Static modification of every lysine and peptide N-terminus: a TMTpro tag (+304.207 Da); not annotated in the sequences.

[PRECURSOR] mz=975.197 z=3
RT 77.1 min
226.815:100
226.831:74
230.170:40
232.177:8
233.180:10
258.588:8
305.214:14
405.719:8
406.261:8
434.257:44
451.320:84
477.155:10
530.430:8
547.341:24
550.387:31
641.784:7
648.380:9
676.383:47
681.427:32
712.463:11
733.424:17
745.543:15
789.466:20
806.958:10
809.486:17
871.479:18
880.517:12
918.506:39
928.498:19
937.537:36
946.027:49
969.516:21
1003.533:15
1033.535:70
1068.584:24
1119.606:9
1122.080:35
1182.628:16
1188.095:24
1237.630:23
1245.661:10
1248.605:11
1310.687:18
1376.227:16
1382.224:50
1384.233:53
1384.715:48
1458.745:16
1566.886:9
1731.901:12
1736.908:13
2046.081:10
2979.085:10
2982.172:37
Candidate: EIELEDKFENMGAQMVK (0.99)
Matched intensity: 53%; Backbone bonds with an ion: 16 of 16; Residues whose order the peaks leave open: none
Annotated peaks:
226.815:100 none
226.831:74 none
230.170:40 none
232.177:8 none
233.180:10 none
258.588:8 none
305.214:14 intact tag
405.719:8 none
406.261:8 a1
434.257:44 b1
451.320:84 y1
477.155:10 none
530.430:8 none
547.341:24 b2
550.387:31 y2
641.784:7 none
648.380:9 none
676.383:47 b3
681.427:32 y3
712.463:11 none
733.424:17 b7^2
745.543:15 none
789.466:20 b4
806.958:10 b8^2
809.486:17 y4
871.479:18 b9^2
880.517:12 y5
918.506:39 b5
928.498:19 b10^2
937.537:36 y6
946.027:49 y11^2
969.516:21 p-17^3
1003.533:15 y12^2
1033.535:70 b6
1068.584:24 y7
1119.606:9 none
1122.080:35 b14^2
1182.628:16 y8
1188.095:24 none
1237.630:23 none
1245.661:10 y16^2
1248.605:11 none
1310.687:18 none
1376.227:16 none
1382.224:50 none
1384.233:53 none
1384.715:48 none
1458.745:16 y10
1566.886:9 none
1731.901:12 none
1736.908:13 none
2046.081:10 none
2979.085:10 none
2982.172:37 none

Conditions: Proteolytic enzyme: trypsin. Instrument: Orbitrap Fusion Lumos.